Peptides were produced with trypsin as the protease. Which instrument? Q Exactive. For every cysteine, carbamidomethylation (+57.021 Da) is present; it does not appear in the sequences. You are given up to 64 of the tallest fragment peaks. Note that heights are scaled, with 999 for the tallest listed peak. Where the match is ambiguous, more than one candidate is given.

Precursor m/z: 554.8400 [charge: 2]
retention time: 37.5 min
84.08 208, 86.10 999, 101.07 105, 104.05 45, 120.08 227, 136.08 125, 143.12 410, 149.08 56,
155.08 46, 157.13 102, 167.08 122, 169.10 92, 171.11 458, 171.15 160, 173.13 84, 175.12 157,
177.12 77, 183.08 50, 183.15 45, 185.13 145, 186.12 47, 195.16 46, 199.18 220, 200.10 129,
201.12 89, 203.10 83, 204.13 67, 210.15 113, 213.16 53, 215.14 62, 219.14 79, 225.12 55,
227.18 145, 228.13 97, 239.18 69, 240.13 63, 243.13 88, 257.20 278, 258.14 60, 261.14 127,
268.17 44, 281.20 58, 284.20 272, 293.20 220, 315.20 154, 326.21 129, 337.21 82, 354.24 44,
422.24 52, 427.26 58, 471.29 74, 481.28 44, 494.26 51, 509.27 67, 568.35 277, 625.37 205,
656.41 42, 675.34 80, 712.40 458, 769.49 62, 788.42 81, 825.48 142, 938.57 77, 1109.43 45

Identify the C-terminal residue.
Residue: lysine (K).

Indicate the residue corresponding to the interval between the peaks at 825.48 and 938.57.
The spacing comes out at 113.09. That corresponds to leucine or isoleucine (L/I), residue mass 113.08.

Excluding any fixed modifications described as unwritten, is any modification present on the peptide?
Modifications to report: none.

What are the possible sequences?
#1 AVLLSGPPGIGK - very high, 99%

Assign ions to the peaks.
Imm-K-NH3 84.08, Imm-L/I 86.10, a2 143.12, internal-GP 155.08, b2 171.11, internal-LS-CO 173.13, y2-H2O 186.12, internal-LL-CO 199.18, internal-LS 201.12, y2 204.13, internal-VL 213.16, internal-LL 227.18, internal-GIG 228.13, internal-LSG-H2O 240.13, internal-LSG 258.14, internal-PGI 268.17, b3 284.20, internal-PPGIG 422.24, y5 471.29, y6 568.35, y7 625.37, y8 712.40, y9 825.48, y10 938.57

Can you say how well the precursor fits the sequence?
theoretical_mz=554.8399; error=+0.2 ppm.

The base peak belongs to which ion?
m/z: 86.10 | Ion: Imm-L/I | Description: the immonium ion of leucine or isoleucine

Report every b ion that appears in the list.
b2 and b3.